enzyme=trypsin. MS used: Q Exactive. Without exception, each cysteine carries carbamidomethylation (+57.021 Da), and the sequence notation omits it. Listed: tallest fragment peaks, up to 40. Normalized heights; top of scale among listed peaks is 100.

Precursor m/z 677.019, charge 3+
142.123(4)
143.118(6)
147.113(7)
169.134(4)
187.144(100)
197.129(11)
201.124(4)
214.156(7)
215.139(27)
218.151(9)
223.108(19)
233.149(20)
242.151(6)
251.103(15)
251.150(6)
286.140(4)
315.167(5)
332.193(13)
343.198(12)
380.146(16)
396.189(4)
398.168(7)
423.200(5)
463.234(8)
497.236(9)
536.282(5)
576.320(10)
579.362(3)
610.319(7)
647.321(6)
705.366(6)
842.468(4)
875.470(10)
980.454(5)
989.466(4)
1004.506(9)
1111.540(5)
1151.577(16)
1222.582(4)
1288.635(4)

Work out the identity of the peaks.
187.144 [a2], 215.139 [b2], 332.193 [y3], 343.198 [b3], 197.129 [b2-H2O], 576.320 [y5], 875.470 [y8], 218.151 [y2], 463.234 [y4], 147.113 [y1], 214.156 [internal LQ-CO], 242.151 [internal LQ], 705.366 [y6], 251.150 [internal LH], 315.167 [y3-NH3], 201.124 [y2-NH3], 286.140 [internal DGL]

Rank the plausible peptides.
TLQIGELHFDGLELMNAK
Reliability: 99%
Other possibilities: none found

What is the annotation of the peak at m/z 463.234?
At m/z 463.234: y4, corresponding to the last 4 residues (MNAK), charge 1+.

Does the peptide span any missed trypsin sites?
No missed sites.

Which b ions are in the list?
b2 and b3.

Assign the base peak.
The signal at m/z 187.144 corresponds to a2, namely the first 2 residues (TL), charge 1+, minus CO.